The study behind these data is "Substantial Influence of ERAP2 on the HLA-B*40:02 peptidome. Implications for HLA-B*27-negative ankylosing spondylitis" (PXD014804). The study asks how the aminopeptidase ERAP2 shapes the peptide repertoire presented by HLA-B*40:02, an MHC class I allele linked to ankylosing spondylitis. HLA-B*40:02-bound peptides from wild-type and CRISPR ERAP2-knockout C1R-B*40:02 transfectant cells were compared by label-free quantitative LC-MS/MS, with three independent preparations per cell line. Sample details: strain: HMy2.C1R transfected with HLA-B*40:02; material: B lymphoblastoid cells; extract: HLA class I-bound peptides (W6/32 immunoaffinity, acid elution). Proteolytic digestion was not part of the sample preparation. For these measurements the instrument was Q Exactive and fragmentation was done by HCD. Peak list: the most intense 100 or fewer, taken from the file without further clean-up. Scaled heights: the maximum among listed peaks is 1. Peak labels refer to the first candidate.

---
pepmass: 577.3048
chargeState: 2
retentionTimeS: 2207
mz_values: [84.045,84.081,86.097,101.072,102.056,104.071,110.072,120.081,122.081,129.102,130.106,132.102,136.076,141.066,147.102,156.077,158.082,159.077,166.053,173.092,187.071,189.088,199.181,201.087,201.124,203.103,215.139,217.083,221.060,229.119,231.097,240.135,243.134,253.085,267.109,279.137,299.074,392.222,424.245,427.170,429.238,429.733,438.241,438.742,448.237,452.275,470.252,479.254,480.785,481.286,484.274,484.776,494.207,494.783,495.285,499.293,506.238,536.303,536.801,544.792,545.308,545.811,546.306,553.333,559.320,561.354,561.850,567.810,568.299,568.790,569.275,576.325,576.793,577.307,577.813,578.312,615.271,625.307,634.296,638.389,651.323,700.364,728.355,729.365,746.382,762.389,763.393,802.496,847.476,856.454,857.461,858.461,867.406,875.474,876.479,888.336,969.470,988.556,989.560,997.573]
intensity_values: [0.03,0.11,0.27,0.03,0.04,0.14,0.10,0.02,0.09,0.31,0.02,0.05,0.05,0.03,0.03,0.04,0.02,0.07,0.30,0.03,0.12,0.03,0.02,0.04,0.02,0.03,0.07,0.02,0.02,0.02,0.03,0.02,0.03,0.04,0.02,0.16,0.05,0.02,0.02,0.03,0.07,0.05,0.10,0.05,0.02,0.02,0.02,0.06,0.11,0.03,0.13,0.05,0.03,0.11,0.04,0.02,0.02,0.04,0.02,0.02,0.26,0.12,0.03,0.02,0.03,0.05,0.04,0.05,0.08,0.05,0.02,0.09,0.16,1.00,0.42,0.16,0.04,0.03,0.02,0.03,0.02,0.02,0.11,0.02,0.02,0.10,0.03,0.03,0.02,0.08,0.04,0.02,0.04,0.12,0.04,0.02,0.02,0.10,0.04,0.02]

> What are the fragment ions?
[(577.307, "precursor++"), (577.813, "precursor++ M+1"), (166.053, "y1"), (86.097, "imm(L/I)"), (545.308, "precursor-CH4SO++"), (578.312, "precursor++ M+2"), (279.137, "y2"), (484.274, "y7++"), (187.071, "b2"), (875.474, "b7"), (545.811, "precursor-CH4SO++ M+1"), (84.081, "imm(K-NH3)"), (494.783, "b8++"), (988.556, "b8"), (438.241, "b7++"), (762.389, "b6"), (576.325, "int YRQK"), (568.299, "precursor-H2O++"), (429.238, "b7-H2O++"), (215.139, "y2-CH4SO"), (159.077, "a2"), (136.076, "imm(Y)"), (438.742, "b7++ M+1"), (568.790, "precursor-NH3++"), (484.776, "y7++ M+1"), (876.479, "b7 M+1"), (495.285, "b8++ M+1"), (989.560, "b8 M+1"), (102.056, "imm(E)"), (763.393, "b6 M+1"), (101.072, "imm(Q)"), (84.045, "imm(E-H2O)"), (506.238, "b4"), (847.476, "a7"), (392.222, "y3"), (452.275, "y7-CH4SO++"), (634.296, "b5")]

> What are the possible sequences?
GEYRQKLLM(+15.99) (prob. 99%)